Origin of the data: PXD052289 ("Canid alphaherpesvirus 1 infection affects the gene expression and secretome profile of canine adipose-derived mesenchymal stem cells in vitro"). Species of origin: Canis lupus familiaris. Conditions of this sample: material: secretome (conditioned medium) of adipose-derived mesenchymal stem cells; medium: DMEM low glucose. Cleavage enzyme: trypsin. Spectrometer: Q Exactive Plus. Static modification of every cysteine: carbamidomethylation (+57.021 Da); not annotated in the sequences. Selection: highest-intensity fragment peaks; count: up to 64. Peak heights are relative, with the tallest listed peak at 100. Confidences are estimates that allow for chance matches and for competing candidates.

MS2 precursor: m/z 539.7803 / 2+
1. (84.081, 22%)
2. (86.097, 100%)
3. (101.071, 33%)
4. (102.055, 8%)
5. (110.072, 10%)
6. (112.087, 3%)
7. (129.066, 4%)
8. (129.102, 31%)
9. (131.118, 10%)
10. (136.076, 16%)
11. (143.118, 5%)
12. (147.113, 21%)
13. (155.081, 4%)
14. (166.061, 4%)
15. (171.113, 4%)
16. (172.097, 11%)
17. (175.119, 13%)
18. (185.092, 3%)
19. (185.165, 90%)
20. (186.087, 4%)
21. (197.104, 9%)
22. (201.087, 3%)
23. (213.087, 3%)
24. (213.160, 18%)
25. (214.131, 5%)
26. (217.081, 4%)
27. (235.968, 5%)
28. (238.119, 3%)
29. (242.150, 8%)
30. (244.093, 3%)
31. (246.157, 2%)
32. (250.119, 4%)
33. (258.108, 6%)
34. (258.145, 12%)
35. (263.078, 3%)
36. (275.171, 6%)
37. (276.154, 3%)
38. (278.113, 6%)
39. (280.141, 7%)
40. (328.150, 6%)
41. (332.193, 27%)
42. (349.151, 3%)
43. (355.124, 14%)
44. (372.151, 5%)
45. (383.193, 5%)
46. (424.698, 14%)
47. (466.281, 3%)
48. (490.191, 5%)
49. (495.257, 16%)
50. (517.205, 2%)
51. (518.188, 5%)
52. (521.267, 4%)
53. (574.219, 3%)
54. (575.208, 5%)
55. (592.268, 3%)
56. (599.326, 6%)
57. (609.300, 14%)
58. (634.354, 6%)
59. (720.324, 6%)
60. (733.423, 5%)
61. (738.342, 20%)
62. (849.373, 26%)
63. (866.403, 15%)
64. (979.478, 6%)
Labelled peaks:
y1 +K	147.11
y2 +Q	275.17
y3 +G	332.19
y4 +Y	495.26
y5 +N	609.30
y6 +E	738.34
y7 +Q	866.40
y8 +L	979.48
b2 +VL	213.16
y1-H2O	129.10
y2-NH3	258.15
y5-NH3	592.27
y6-H2O	720.32
y7-NH3	849.37
y7-H2O++	424.70
a2	185.17
int(GQ)	186.09
int(LQ)	242.15
int(EN)	244.09
int(NY-CO)	250.12
int(QE)	258.11
int(NY)	278.11
int(YGQ)	349.15
int(QEN)	372.15
Imm-K-NH3	84.08
Imm-L/I	86.10
Imm-Q	101.07
Imm-E	102.06
Imm-Y	136.08
Possible identities:
1) VLQENYGQK (prob. 99%)
Modifications: none | Molecular formula: C47H75N13O16 | Precursor mass error: +0.5 ppm | Matched intensity: 74% | Bond coverage: 8 of 8 | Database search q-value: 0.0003 | Protein: Farnesyl pyrophosphate synthase (FDPS, A0A8C0PL88) | Species: Canis lupus | Observed mass: 1077.546 Da